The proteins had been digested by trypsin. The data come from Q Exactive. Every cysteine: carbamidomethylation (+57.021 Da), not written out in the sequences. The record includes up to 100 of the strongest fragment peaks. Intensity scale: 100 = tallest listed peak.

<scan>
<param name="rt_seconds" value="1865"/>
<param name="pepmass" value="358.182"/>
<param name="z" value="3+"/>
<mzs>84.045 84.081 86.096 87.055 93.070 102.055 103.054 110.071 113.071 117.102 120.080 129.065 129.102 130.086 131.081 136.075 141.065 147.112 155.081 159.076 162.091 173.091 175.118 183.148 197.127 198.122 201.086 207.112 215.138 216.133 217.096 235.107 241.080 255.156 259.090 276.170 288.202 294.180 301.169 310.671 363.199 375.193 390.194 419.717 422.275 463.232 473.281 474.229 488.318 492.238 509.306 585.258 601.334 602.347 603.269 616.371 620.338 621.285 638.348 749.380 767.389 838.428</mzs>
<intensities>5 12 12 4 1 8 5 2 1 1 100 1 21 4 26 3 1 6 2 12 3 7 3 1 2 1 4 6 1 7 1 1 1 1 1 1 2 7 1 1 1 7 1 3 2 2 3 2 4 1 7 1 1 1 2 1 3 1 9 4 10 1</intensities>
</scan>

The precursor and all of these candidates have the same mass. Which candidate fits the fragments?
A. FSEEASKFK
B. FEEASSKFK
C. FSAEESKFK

Option: C; peptide: FSAEESKFK.

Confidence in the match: 0.99
Peak assignments:
84.045 immonium E-H2O
84.081 immonium K-NH3
102.055 immonium E
120.080 immonium F
129.102 y(1)-H2O
130.086 y(1)-NH3
131.081 int SA-CO
141.065 int SA-H2O
147.112 y(1)
159.076 int SA
173.091 int AE-CO
198.122 int SK-H2O
201.086 int AE
207.112 a(2)
216.133 int SK
217.096 b(2)-H2O
235.107 b(2)
241.080 int EE-H2O
255.156 y(4)++
259.090 int EE
276.170 y(2)-H2O
294.180 y(2)
310.671 y(5)-H2O++
363.199 int SKF
375.193 y(6)-H2O++
419.717 y(7)++
422.275 y(3)
463.232 y(8)++
509.306 y(4)
620.338 y(5)-H2O
638.348 y(5)
749.380 y(6)-H2O
767.389 y(6)
838.428 y(7)